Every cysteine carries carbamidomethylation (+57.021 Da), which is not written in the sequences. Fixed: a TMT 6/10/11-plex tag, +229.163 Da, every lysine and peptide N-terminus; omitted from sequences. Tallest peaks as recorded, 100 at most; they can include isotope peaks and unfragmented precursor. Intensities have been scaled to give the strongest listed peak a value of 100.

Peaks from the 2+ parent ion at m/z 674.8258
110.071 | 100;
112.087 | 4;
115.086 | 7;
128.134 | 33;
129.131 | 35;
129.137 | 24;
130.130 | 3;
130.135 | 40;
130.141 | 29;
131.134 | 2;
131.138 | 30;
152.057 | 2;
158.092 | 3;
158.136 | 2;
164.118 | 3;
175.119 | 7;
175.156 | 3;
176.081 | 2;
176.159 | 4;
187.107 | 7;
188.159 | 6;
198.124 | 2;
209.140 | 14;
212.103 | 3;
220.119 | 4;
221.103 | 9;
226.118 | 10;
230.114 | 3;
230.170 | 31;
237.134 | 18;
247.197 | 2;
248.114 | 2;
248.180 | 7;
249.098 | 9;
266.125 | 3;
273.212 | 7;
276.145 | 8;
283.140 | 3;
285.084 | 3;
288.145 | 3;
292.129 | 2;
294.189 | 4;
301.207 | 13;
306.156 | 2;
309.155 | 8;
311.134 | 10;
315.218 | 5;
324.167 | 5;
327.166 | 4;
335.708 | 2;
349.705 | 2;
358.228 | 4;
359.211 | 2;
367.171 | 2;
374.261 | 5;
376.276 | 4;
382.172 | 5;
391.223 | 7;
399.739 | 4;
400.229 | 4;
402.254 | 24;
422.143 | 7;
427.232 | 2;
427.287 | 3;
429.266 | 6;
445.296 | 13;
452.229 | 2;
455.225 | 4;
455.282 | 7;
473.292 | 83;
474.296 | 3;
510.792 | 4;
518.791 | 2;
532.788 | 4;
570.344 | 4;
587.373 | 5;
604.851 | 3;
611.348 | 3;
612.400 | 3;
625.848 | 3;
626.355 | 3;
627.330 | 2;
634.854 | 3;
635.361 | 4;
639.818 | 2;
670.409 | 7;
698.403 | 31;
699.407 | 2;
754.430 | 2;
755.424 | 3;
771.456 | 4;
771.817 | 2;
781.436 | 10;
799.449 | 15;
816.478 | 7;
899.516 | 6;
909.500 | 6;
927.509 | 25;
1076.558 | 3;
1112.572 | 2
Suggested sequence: ATAPQTQHVS(+79.97) (secure)
PTMs: phosphorylation on S10
Error: -1.2 ppm
Matched intensity: 76%
Bonds covered: 8 of 9
Protein's organism: Homo sapiens
Precursor neutral mass: 1347.637 Da
Specificity: one end was not made by the enzyme
Order taken from the database: V9-S10
Assigned peaks:
110.071,imm(H)
128.134,reporter
129.131,reporter
129.137,reporter
130.130,reporter
130.135,reporter
130.141,reporter
131.134,reporter
131.138,reporter
187.107,y2-H3PO4
198.124,internal PQ-CO
209.140,internal HV-CO
212.103,internal QT-H2O
226.118,internal PQ
230.114,internal QT
230.170,cleaved tag
237.134,internal HV
266.125,internal QH
273.212,a1
285.084,y2
301.207,b1
309.155,internal PQT-H2O
324.167,y3-H3PO4
327.166,internal PQT
367.171,internal TQH
374.261,a2
402.254,b2
422.143,y3
445.296,a3
452.229,y4-H3PO4
455.225,internal PQTQ
455.282,b3-H2O
473.292,b3
474.296,b3+i
532.788,b8^2
570.344,b4
670.409,a5
698.403,b5
699.407,b5+i
771.456,a6
781.436,b6-H2O
799.449,b6
899.516,a7
909.500,b7-H2O
927.509,b7

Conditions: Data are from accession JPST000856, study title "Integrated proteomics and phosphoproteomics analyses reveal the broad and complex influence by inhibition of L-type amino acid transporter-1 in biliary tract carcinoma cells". Sample source (organism): Homo sapiens. Experimental condition: strain: KKU-213; material: biliary tract cancer cells; extract: IMAC phosphopeptide enrichment. Protease used: trypsin. Instrument | Q Exactive.